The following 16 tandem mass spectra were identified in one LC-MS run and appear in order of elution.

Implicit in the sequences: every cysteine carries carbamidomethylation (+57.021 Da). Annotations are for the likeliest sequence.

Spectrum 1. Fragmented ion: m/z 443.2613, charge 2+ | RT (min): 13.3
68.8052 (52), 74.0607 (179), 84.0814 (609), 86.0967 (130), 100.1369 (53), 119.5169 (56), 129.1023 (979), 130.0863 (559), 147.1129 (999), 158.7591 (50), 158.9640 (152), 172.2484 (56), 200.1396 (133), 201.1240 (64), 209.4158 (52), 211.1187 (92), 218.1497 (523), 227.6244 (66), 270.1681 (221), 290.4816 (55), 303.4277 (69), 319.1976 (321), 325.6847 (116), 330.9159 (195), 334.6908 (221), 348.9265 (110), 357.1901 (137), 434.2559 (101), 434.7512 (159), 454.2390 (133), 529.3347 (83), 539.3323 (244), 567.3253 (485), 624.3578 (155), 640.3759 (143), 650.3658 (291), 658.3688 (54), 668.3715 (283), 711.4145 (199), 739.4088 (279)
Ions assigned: 147.1129 -> y1 +K; 218.1497 -> y2 +A; 319.1976 -> y3 +T; 529.3347 -> y5 +PI; 357.1901 -> b3 +ARE; 454.2390 -> b4 +P; 227.6244 -> b4++; 567.3253 -> b5 +I; 668.3715 -> b6 +T; 334.6908 -> b6++; 739.4088 -> b7 +A; 129.1023 -> y1-H2O; 130.0863 -> y1-NH3; 200.1396 -> y2-H2O; 201.1240 -> y2-NH3; 211.1187 -> b2-NH3; 650.3658 -> b6-H2O; 325.6847 -> b6-H2O++; 539.3323 -> a5; 640.3759 -> a6; 711.4145 -> a7; 434.2559 -> precursor-H2O++; 434.7512 -> precursor-NH3++; 74.0607 -> immonium T; 84.0814 -> immonium K-NH3; 86.0967 -> immonium L/I
Peptide matches:
#1 AREPITAK - 0.99
Modified residues: none
Chemical formula: C38H68N12O12

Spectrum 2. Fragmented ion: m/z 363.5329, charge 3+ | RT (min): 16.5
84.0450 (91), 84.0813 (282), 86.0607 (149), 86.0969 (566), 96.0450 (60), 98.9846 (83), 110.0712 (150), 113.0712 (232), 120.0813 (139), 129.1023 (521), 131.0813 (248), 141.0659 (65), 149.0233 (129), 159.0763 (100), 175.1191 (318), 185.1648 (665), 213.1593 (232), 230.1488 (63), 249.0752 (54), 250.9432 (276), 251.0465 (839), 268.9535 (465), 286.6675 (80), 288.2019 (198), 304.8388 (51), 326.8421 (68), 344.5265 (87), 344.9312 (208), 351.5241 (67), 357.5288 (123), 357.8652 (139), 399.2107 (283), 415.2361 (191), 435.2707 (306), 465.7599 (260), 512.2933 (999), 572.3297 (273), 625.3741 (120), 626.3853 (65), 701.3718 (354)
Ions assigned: 175.1191 -> y1 +R; 288.2019 -> y2 +I; 435.2707 -> y3 +F; 572.3297 -> y4 +H; 286.6675 -> y4++; 701.3718 -> y5 +E; 415.2361 -> y6++ +K; 465.7599 -> y7++ +T; 344.5265 -> y8+++ +T; 159.0763 -> b2 +GT; 141.0659 -> b2-H2O; 131.0813 -> a2; 357.5288 -> precursor-H2O+++; 84.0450 -> immonium E-H2O; 84.0813 -> immonium K-NH3; 86.0969 -> immonium L/I; 110.0712 -> immonium H; 120.0813 -> immonium F; 357.8652 -> precursor-H2O+++ isotope
Peptide matches:
#1 GTTKEHFIR - 0.99
Modified residues: none
Chemical formula: C48H77N15O14

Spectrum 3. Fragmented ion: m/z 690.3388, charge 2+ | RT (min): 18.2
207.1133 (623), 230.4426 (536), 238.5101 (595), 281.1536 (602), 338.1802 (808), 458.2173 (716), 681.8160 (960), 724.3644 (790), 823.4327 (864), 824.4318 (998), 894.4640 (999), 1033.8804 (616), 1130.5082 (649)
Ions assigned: 338.1802 -> y2 +YR; 724.3644 -> y5 +EKE; 823.4327 -> y6 +V; 894.4640 -> y7 +A; 207.1133 -> a2; 681.8160 -> precursor-NH3++
Peptide matches:
#1 AYNHAVEKEYR - 0.90
Modified residues: none
Chemical formula: C61H90N18O19

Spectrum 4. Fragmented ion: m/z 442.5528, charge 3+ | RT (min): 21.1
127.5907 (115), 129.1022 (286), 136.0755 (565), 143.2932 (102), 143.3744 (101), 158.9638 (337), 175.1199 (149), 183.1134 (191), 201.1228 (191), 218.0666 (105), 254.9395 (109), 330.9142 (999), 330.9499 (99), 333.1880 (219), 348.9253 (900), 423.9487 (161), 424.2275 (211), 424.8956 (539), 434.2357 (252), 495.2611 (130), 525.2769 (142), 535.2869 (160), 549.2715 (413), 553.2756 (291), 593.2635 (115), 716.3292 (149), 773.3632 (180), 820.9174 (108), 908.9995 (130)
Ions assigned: 175.1199 -> y1 +R; 333.1880 -> y3 +TG; 434.2357 -> y4 +T; 535.2869 -> y5 +T; 549.2715 -> y10++; 424.2275 -> b4-H2O; 553.2756 -> b5-H2O; 716.3292 -> b6-H2O; 773.3632 -> b7-H2O; 201.1228 -> a2; 136.0755 -> immonium Y
Peptide matches:
#1 EVGREYGTTTGR - 0.90
Modified residues: none
Chemical formula: C54H88N18O21

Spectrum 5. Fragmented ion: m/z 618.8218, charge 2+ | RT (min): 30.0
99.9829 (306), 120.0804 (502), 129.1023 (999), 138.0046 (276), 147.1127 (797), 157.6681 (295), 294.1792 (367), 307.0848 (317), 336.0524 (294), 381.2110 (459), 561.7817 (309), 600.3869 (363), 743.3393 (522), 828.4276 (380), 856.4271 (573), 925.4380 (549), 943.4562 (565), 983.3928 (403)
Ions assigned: 147.1127 -> y1 +K; 294.1792 -> y2 +F; 381.2110 -> y3 +S; 743.3393 -> b6; 856.4271 -> b7 +I; 943.4562 -> b8 +S; 129.1023 -> y1-H2O; 925.4380 -> b8-H2O; 828.4276 -> a7; 120.0804 -> immonium F
Peptide matches:
#1 TNRDQQISFK - 0.90
Modified residues: none
Chemical formula: C52H85N17O18

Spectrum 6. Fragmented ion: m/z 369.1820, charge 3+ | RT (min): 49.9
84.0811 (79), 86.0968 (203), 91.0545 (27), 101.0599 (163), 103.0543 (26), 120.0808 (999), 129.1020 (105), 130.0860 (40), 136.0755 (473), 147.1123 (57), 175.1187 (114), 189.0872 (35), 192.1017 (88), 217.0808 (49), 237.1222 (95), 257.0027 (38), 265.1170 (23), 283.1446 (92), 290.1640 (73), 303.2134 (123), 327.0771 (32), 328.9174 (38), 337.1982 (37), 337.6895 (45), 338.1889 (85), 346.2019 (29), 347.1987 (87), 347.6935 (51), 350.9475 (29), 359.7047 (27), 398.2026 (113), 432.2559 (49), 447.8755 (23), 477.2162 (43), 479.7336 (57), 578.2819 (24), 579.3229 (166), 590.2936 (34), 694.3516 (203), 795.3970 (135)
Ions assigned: 175.1187 -> y1 +R; 303.2134 -> y2 +K; 432.2559 -> y3 +E; 579.3229 -> y4 +F; 290.1640 -> y4++; 694.3516 -> y5 +D; 795.3970 -> y6 +T; 398.2026 -> y6++; 479.7336 -> y7++ +Y; 283.1446 -> a2; 189.0872 -> int. TD-CO; 217.0808 -> int. TD; 237.1222 -> int. YT-CO; 265.1170 -> int. YT; 84.0811 -> immonium K-NH3; 120.0808 -> immonium F; 136.0755 -> immonium Y
Peptide matches:
#1 FYTDFEKR - 0.99
Modified residues: none
Chemical formula: C52H72N12O15

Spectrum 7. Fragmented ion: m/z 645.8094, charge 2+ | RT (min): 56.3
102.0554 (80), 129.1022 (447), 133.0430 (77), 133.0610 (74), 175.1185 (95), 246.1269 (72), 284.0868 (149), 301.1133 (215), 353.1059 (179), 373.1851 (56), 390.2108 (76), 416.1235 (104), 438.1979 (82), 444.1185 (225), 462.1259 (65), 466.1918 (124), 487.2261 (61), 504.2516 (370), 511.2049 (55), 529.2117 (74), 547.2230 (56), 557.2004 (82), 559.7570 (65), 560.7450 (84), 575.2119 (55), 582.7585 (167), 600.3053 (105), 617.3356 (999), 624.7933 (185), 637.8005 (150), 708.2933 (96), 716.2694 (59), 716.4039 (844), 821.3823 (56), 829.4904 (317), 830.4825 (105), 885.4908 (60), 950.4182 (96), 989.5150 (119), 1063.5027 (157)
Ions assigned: 175.1185 -> y1 +R; 390.2108 -> y3 +NT; 504.2516 -> y4 +N; 617.3356 -> y5 +L; 716.4039 -> y6 +V; 829.4904 -> y7 +L; 989.5150 -> y8 +C; 462.1259 -> b4; 575.2119 -> b5 +L; 373.1851 -> y3-NH3; 487.2261 -> y4-NH3; 600.3053 -> y5-NH3; 284.0868 -> b3-H2O; 444.1185 -> b4-H2O; 557.2004 -> b5-H2O; 102.0554 -> a1; 133.0430 -> immonium C(cam)
Peptide matches:
#1 EGDCLVLNNTR - 0.99
Modified residues: only the fixed ones
Chemical formula: C51H87N17O20S
Probable second peptide in the scan: KVIELSMDEAR/2 at m/z 645.84, with 708.2933 -> y6; 821.3823 -> y7; 950.4182 -> y8; 1063.5027 -> y9

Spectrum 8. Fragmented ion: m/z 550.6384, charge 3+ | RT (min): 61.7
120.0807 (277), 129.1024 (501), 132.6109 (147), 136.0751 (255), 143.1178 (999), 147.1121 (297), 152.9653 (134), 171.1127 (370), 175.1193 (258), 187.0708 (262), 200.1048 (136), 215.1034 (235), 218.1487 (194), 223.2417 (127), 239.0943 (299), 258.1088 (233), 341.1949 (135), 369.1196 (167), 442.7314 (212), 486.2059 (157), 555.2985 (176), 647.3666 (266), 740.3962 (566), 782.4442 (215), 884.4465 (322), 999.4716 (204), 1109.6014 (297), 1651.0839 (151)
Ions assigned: 147.1121 -> y1 +K; 341.1949 -> y3 +GH; 782.4442 -> y7; 1109.6014 -> y10 +AQQ; 555.2985 -> y10++; 647.3666 -> y12++ +AI; 171.1127 -> b2 +GL; 740.3962 -> b8; 129.1024 -> y1-H2O; 143.1178 -> a2; 187.0708 -> int. GE; 258.1088 -> int. GEA
Peptide matches:
#1 GLGEAIAQQALEKGHK - 0.90
Modified residues: none
Chemical formula: C71H120N22O23

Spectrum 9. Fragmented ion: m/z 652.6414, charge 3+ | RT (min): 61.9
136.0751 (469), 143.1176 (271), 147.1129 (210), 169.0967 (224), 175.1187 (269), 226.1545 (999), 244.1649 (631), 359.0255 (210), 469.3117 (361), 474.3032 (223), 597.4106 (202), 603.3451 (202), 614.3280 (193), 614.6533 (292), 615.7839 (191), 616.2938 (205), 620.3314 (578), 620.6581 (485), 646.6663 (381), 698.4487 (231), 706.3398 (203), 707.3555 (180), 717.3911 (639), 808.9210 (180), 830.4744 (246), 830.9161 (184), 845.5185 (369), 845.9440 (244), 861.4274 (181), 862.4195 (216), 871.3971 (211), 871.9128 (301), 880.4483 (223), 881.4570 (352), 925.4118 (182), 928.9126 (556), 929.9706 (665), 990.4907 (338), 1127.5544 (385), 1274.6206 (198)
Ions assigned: 175.1187 -> y1 +R; 474.3032 -> y4 +VSI; 603.3451 -> y5 +E; 717.3911 -> y6 +N; 830.4744 -> y7 +L; 990.4907 -> y8 +C; 1127.5544 -> y9 +H; 1274.6206 -> y10 +F; 706.3398 -> y11++ +H; 871.3971 -> y14++ +DTN; 928.9126 -> y15++ +D
Peptide matches:
#1 VDDTNHFHCLNEVSIR - 0.99
Modified residues: only the fixed ones
Chemical formula: C82H126N26O28S

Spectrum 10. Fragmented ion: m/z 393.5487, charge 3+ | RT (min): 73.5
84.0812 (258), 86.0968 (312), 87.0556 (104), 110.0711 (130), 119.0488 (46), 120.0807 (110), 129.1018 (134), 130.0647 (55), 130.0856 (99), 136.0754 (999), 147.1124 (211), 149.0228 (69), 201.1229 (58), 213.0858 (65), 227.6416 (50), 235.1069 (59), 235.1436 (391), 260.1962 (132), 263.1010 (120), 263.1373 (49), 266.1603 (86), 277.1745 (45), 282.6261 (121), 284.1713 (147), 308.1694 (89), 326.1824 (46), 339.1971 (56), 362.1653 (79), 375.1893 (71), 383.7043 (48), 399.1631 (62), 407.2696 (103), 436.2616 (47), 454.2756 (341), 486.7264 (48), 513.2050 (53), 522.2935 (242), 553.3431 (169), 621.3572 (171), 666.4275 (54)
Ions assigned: 147.1124 -> y1 +K; 284.1713 -> y2 +H; 454.2756 -> y4 +GL; 227.6416 -> y4++; 553.3431 -> y5 +V; 277.1745 -> y5++; 666.4275 -> y6 +I; 513.2050 -> b4; 129.1018 -> y1-H2O; 130.0856 -> y1-NH3; 266.1603 -> y2-H2O; 436.2616 -> y4-H2O; 87.0556 -> a1; 308.1694 -> int. GLH; 399.1631 -> int. PDW; 84.0812 -> immonium K-NH3; 86.0968 -> immonium L/I; 110.0711 -> immonium H
Peptide matches:
#1 NPDWIVGLHK - 0.99
Modified residues: none
Chemical formula: C55H83N15O14

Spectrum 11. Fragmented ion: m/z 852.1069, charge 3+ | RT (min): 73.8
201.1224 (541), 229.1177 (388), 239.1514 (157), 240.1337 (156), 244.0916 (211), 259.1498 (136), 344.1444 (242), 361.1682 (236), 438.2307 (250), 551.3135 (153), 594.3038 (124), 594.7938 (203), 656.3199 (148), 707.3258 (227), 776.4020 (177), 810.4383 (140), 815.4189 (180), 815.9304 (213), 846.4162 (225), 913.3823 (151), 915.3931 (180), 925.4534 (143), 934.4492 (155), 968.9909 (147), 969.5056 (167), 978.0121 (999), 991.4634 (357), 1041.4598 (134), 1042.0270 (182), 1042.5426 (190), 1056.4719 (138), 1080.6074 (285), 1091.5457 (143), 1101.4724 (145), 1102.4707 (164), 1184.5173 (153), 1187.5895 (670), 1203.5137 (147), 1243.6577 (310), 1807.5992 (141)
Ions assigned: 438.2307 -> y3 +YQK; 551.3135 -> y4 +L; 1080.6074 -> y9; 1243.6577 -> y10 +Y; 815.4189 -> y13++ +EKE; 978.0121 -> y16++ +PLD; 229.1177 -> b2 +DL; 344.1444 -> b3 +D; 810.4383 -> b7; 925.4534 -> b8 +D; 656.3199 -> b11++ +EKE; 968.9909 -> y16-H2O++; 969.5056 -> y16-NH3++; 201.1224 -> a2; 846.4162 -> precursor-NH3+++; 244.0916 -> int. DQ
Peptide matches:
#1 DLDQKPLDEKEYSSLNKLYQK - 0.90
Modified residues: none
Chemical formula: C113H180N28O39

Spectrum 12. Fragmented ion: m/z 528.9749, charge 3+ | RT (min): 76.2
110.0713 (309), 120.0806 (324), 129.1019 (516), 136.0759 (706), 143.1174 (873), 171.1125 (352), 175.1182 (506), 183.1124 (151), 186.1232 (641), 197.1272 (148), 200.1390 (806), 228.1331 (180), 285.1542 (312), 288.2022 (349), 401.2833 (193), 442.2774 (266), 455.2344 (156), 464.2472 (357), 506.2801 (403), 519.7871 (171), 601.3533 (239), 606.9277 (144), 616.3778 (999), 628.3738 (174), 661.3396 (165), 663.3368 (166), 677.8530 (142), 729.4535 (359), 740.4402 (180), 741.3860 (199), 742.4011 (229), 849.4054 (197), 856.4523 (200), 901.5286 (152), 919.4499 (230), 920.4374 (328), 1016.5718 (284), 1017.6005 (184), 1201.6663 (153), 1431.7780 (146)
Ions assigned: 175.1182 -> y1 +R; 288.2022 -> y2 +I; 401.2833 -> y3 +I; 616.3778 -> y5 +SQ; 729.4535 -> y6 +L; 901.5286 -> y8 +TA; 1016.5718 -> y9 +D; 1201.6663 -> y11 +GK; 601.3533 -> y11++; 171.1125 -> b2 +AV; 285.1542 -> b3 +N; 856.4523 -> b9; 442.2774 -> y8-H2O++; 519.7871 -> b11-H2O++; 143.1174 -> a2; 186.1232 -> int. GK
Peptide matches:
#1 AVNVGKDTALSQIIR - 0.99
Modified residues: none
Chemical formula: C68H121N21O22

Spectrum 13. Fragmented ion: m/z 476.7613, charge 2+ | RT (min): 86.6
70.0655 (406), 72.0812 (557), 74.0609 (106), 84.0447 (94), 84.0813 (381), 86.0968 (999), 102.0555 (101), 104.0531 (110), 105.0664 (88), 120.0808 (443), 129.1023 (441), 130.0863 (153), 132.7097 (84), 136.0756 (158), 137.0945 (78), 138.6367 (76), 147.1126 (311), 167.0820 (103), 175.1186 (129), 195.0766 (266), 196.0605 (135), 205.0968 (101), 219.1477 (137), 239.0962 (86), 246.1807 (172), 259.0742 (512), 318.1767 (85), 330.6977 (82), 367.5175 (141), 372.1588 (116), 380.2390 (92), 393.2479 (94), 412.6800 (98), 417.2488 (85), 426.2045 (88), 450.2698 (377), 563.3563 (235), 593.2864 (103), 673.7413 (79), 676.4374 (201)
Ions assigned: 147.1126 -> y1 +K; 246.1807 -> y2 +V; 393.2479 -> y3 +F; 450.2698 -> y4 +G; 563.3563 -> y5 +L; 676.4374 -> y6 +L; 129.1023 -> y1-H2O; 130.0863 -> y1-NH3; 259.0742 -> b2-H2O; 372.1588 -> b3-H2O; 102.0555 -> a1; 205.0968 -> int. GF; 417.2488 -> int. LGFV; 72.0812 -> immonium V; 84.0447 -> immonium E-H2O; 84.0813 -> immonium K-NH3; 86.0968 -> immonium L/I; 104.0531 -> immonium M; 120.0808 -> immonium F
Peptide matches:
#1 EM(ox)LLGFVK - 0.99
Modified residues: oxidation on M2
Chemical formula: C44H73N9O12S

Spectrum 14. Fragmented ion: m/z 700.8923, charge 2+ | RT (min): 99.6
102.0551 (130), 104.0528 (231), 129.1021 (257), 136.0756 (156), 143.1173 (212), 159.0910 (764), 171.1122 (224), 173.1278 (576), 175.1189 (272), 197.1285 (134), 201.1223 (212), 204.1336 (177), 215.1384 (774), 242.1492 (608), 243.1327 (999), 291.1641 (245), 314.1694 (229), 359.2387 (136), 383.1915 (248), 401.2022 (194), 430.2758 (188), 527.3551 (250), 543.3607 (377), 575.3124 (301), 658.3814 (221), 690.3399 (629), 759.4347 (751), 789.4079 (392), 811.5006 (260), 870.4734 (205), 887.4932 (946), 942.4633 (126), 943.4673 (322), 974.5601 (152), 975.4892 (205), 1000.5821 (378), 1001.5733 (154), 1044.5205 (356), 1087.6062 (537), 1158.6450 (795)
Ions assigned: 175.1189 -> y1 +R; 359.2387 -> y3 +AL; 430.2758 -> y4 +A; 543.3607 -> y5 +L; 658.3814 -> y6 +D; 759.4347 -> y7 +T; 887.4932 -> y8 +Q; 1000.5821 -> y9 +L; 1087.6062 -> y10 +S; 1158.6450 -> y11 +A; 243.1327 -> b2 +IE; 314.1694 -> b3 +A; 401.2022 -> b4 +S; 870.4734 -> y8-NH3; 383.1915 -> b4-H2O; 215.1384 -> a2; 173.1278 -> int. SL-CO; 201.1223 -> int. SL; 242.1492 -> int. LQ; 102.0551 -> immonium E
Peptide matches:
#1 IEASLQTDLAALR - 0.99
Modified residues: none
Chemical formula: C60H105N17O21

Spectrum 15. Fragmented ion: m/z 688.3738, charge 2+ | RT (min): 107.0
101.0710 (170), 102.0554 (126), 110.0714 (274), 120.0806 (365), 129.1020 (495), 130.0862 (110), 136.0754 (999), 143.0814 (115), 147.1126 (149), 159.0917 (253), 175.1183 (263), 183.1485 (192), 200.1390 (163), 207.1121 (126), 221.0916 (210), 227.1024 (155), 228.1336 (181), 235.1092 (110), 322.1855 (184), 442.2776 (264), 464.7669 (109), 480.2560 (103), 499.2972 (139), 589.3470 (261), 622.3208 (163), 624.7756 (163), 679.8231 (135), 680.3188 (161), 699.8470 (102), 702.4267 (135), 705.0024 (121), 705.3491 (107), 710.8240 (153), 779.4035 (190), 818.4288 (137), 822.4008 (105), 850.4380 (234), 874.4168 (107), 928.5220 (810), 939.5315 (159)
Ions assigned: 175.1183 -> y1 +R; 442.2776 -> y4 +PVA; 589.3470 -> y5 +F; 702.4267 -> y6 +L; 928.5220 -> y8 +PE; 464.7669 -> y8++; 221.0916 -> b2 +YG; 200.1390 -> int. LN-CO; 227.1024 -> int. PE; 228.1336 -> int. LN; 102.0554 -> immonium E; 120.0806 -> immonium F; 136.0754 -> immonium Y
Peptide matches:
#1 YGLNPELFPVAR - 0.99
Modified residues: none
Chemical formula: C65H98N16O17

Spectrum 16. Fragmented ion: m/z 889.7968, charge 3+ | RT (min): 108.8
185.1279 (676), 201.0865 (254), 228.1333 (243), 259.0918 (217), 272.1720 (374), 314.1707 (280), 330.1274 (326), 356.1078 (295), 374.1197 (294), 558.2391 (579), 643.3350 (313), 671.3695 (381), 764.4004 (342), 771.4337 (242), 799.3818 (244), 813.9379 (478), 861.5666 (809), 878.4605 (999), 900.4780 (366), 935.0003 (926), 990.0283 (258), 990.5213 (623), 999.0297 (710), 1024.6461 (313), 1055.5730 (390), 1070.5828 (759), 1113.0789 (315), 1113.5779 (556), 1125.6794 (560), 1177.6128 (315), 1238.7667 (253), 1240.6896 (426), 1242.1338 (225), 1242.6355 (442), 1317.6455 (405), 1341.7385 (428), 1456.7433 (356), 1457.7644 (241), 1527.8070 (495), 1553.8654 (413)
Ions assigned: 272.1720 -> y2 +PR; 643.3350 -> y5 +EEI; 771.4337 -> y6 +K; 900.4780 -> y7 +E; 1070.5828 -> y9 +GI; 1240.6896 -> y11 +GI; 1341.7385 -> y12 +T; 671.3695 -> y12++; 1527.8070 -> y14 +AD; 764.4004 -> y14++; 813.9379 -> y15++ +V; 878.4605 -> y16++ +E; 935.0003 -> y17++ +I; 999.0297 -> y18++ +Q; 1055.5730 -> y19++ +I; 1113.0789 -> y20++ +D; 1177.6128 -> y21++ +E; 1242.1338 -> y22++ +E; 185.1279 -> b2 +LA; 314.1707 -> b3 +E; 558.2391 -> b5 +ED; 799.3818 -> b7 +IQ; 990.0283 -> y18-H2O++; 990.5213 -> y18-NH3++; 201.0865 -> int. AE; 228.1333 -> int. GIG; 259.0918 -> int. EE; 330.1274 -> int. AEE; 356.1078 -> int. EED-H2O; 374.1197 -> int. EED; 1113.5779 -> y20++ isotope; 1242.6355 -> y22++ isotope
Peptide matches:
#1 LAEEDIQIEVADTGIGIEKEEIPR - 0.99
Modified residues: none
Chemical formula: C115H191N29O43

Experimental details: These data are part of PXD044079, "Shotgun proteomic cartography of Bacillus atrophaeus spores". organism=Bacillus atrophaeus ATCC 9372. Recorded for this sample: strain: ATCC 9372; material: spores; extract: SDS-PAGE single band, trypsin digest. Digested with trypsin. Note that the instrument was Q Exactive HF.